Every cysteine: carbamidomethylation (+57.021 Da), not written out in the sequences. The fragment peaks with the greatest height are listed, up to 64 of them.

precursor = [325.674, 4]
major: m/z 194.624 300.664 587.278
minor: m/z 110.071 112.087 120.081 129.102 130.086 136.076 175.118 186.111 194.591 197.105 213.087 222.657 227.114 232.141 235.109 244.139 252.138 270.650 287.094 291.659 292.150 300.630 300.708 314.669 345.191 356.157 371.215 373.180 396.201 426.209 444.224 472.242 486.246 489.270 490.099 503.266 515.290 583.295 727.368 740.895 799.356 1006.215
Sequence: ISREVDPDGRR
Conf.: 0.99
Modified residues: none
Elemental formula: C52H90N20O19
Theoretical neutral mass: 1298.6691 Da
Annotated peaks: 112.087 imm. R-NH3, 130.086 y3^3+, 175.118 y1, 186.111 y3-NH3^2+, 194.624 y3^2+, 213.087 int DP, 244.139 int SR, 252.138 y4^2+, 291.659 y5-H2O^2+, 292.150 y5-NH3^2+, 300.664 y5^2+, 371.215 y3-NH3, 373.180 int SRE, 396.201 y10^3+, 426.209 int PDGR, 486.246 y4-NH3, 503.266 y4, 583.295 y5-NH3

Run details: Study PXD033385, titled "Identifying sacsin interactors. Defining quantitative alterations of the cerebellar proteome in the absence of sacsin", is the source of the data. The study covers Homo sapiens and Mus musculus. Recorded for this sample: strain: C57BL/6; material: cerebellum; genotype: wild type; extract: whole tissue lysate (8 M urea); method: Orbitrap Exploris 480. The proteins were cleaved with trypsin. Fragmentation was carried out by HCD.